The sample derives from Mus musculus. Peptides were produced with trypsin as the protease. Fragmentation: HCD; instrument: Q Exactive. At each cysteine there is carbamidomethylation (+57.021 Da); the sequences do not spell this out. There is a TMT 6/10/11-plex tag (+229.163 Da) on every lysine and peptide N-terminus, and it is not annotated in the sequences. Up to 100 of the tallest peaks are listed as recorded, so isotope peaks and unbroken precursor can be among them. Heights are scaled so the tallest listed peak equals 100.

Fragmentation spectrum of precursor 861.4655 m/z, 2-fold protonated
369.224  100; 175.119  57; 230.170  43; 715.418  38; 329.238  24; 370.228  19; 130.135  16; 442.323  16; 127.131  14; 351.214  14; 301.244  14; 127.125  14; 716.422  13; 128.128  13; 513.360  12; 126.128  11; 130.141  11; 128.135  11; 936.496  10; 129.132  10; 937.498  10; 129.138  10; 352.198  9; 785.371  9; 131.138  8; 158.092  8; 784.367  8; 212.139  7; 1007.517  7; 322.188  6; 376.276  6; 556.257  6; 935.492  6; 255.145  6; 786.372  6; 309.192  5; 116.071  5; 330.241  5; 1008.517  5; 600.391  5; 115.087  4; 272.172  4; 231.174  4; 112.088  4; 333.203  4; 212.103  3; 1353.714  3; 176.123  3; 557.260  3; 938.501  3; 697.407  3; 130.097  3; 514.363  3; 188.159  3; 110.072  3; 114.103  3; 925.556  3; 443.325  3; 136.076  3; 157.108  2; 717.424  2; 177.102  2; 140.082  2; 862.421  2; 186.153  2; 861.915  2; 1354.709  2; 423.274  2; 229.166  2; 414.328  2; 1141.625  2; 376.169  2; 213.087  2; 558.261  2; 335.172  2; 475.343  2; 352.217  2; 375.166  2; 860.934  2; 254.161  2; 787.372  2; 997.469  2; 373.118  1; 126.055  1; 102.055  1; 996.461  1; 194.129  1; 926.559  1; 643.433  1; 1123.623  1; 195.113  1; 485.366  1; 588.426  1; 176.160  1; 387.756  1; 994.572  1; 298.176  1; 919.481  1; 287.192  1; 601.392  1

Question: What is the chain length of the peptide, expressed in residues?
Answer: 14 residues in total.

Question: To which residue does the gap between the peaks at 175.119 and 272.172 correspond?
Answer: The peaks are 97.053 apart, matching proline (P) with residue mass 97.053.

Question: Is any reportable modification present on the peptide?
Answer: No, nothing to report.

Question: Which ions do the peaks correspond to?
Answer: y(1) (175.119), y(2) (272.172), y(3) (369.224), y(9) (1007.517), b(1) (329.238), b(2) (442.323), b(3) (513.360), b(4) (600.391), b(5) (715.418), b(7) (925.556), b(9) (1141.625), b(11) (1353.714), y(1)-H2O (157.108), y(1)-NH3 (158.092), y(2)-H2O (254.161), y(2)-NH3 (255.145), y(3)-H2O (351.214), y(3)-NH3 (352.198), b(5)-H2O (697.407), b(8)-H2O (994.572), b(9)-H2O (1123.623), a(1) (301.244), a(2) (414.328), a(3) (485.366), internal-PP (195.113), internal-DP (213.087), internal-PLS (298.176), imm. E (102.055), imm. R-NH3 (112.088), cleaved tag (230.170), reporter (126.128), reporter (127.125), reporter (127.131), reporter (128.128), reporter (128.135), reporter (129.132), reporter (129.138), reporter (130.135), reporter (130.141), reporter (131.138), y(1) M+1 (176.123), cleaved tag M+1 (231.174), b(1) M+1 (330.241), y(3)-H2O M+1 (352.217), y(3) M+1 (370.228), b(2) M+1 (443.325), b(3) M+1 (514.363), b(4) M+1 (601.392), b(5) M+1 (716.422), b(5) M+2 (717.424), b(7) M+1 (926.559), y(9) M+1 (1008.517), b(11) M+1 (1354.709)

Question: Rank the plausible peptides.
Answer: {"VLASDPLSEPDPPR": "almost certain, 99%"}

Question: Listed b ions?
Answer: b1, b2, b3, b4, b5, b7, b9 and b11.

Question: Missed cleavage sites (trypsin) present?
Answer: Missed cleavages: none.

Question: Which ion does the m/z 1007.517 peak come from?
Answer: Ion y(9) is the peak at m/z 1007.517: the last 9 residues (PLSEPDPPR), charge 1+.

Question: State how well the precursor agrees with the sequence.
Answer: Theory gives m/z 861.4672; the error is then -2.0 ppm.